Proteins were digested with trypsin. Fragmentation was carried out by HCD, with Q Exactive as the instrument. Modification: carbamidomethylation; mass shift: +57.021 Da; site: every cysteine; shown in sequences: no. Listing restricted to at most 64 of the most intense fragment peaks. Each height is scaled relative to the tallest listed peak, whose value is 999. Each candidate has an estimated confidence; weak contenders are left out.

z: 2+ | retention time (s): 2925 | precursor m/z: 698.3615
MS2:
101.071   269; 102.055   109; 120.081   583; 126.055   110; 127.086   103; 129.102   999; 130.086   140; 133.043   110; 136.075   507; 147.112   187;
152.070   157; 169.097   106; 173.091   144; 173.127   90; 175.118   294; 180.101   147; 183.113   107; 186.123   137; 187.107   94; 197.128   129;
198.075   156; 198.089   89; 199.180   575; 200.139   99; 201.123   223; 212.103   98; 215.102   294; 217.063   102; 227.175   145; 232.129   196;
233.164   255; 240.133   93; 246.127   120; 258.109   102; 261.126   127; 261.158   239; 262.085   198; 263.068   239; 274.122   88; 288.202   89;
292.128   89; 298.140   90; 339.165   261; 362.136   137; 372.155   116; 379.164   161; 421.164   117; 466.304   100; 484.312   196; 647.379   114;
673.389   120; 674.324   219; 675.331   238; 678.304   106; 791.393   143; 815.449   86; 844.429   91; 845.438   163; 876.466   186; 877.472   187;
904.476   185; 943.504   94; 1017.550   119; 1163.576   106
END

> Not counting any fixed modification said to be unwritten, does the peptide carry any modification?
Reportable modification: yes; oxidation on M9.

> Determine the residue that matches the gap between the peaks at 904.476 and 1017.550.
Here the gap is 113.074, a match for leucine or isoleucine (L/I) with its residue mass of 113.084.

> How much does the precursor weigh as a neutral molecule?
Subtract 1.00728 from the m/z and multiply the result by 2: 1394.708 Da.

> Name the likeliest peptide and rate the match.
LLKEYQELM[Oxidation]NV
Confidence: 99%

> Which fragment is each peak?
y2+ at 232.129; y3+ at 379.164; b2+ at 227.175; b4+ at 484.312; b5+ at 647.379; b7+ at 904.476; b8+ at 1017.550; y2-NH3+ at 215.102; y3-NH3+ at 362.136; b4-H2O+ at 466.304; a2+ at 199.180; Q immonium at 101.071; E immonium at 102.055; Y immonium at 136.075

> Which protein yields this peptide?
Keratin, type II cytoskeletal 6A (KRT6A, P02538, Homo sapiens), residues 444 to 454 (not unique: other genes encoding it, 2).

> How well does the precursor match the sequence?
A theoretical m/z of 698.3631 puts the error at -2.2 ppm.

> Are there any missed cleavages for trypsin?
Uncut after K3; total 1.

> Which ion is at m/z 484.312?
At m/z 484.312: b4+, corresponding to the first 4 residues (LLKE), charge 1+.